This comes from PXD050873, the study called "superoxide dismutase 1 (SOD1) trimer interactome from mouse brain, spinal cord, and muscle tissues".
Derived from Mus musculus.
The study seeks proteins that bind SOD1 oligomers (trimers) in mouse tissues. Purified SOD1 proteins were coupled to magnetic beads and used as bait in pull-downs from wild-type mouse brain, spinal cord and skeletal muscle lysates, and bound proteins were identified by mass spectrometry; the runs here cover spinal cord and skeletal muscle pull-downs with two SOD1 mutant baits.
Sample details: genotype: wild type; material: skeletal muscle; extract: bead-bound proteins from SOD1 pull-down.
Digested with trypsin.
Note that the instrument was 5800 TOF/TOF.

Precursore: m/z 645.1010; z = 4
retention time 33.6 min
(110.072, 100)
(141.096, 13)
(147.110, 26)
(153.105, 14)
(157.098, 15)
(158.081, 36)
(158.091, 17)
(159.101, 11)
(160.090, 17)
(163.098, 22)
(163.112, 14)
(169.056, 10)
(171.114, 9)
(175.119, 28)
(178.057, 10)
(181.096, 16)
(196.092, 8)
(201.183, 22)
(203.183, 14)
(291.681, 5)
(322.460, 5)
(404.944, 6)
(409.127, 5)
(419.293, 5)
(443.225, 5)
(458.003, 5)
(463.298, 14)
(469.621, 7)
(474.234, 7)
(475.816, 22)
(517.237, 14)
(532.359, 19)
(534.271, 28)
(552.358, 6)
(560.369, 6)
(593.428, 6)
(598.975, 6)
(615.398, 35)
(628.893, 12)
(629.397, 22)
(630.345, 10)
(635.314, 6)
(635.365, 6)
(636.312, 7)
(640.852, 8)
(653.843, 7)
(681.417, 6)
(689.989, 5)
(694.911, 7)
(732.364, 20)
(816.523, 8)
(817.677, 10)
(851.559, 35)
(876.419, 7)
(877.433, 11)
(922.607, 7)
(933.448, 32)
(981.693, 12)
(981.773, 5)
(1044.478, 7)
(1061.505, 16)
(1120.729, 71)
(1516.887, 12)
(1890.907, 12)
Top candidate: (+304.21)-K(+304.21)NVLGHMQQGGSPTPFDR
Confidence: 99%
Modified residues: an iTRAQ 8-plex tag on the N-terminus and an iTRAQ 8-plex tag on K1; Chemical formula: C98[13C]14H181N33[15N]2O32S; Theoretical neutral mass: 2576.3743 Da; Precursor error: +0.2 ppm; Intensity explained: 50%; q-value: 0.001
Ions assigned:
imm H 110.072
b5+ 1120.729
b2+ 851.559
y9+ 933.448
y1+ 175.119
y4+ 534.271
b3++ 475.816
b6++ 629.397
y6+ 732.364
b4++ 532.359
y1-NH3+ 158.091
y10+ 1061.505
y4-NH3+ 517.237
b8+ 1516.887
internal LG 171.114
parent-NH3++++ 640.852
b7++ 694.911
y8+ 876.419
y10-NH3+ 1044.478
b5-NH3++ 552.358
y5+ 635.314